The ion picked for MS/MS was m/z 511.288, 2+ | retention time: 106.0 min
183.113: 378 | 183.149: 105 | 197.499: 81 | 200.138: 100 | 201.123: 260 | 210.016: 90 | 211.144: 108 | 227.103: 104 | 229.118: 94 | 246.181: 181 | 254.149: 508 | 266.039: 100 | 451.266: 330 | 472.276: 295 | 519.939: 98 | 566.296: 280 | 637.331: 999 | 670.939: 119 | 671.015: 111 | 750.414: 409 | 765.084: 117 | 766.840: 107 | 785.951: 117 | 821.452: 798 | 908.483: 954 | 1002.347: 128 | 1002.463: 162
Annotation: b2-H2O+ (183.113), b2+ (201.123), int. DL (229.118), b3-H2O+ (254.149), y3+ (451.266), y4+ (566.296), y5+ (637.331), y6+ (750.414), y7+ (821.452), y8+ (908.483)
Candidates:
#1 LSAIADLYR	0.99
Mods: none | Intensity explained: 70% | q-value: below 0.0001 | Protein match: Multidrug resistance protein, FusA/NodT family (CT1286, Q8KCX1) | Organism: Chlorobaculum tepidum | Observed mass: 1020.561 Da

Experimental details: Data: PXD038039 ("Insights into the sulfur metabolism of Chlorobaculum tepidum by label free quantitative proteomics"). Sample origin: Chlorobaculum tepidum TLS. Label-free proteomics of the green sulfur bacterium Chlorobaculum tepidum at different metabolic states: sulfur production (10 h), start (20 h) and end (40 h) of sulfur consumption after incubation. Whole cell lysates and purified extracellular sulfur globules were analysed. Sample details: material: whole cell lysate; time: 40 hours post incubation. Peptides were produced with trypsin as the protease. Fragmented using HCD.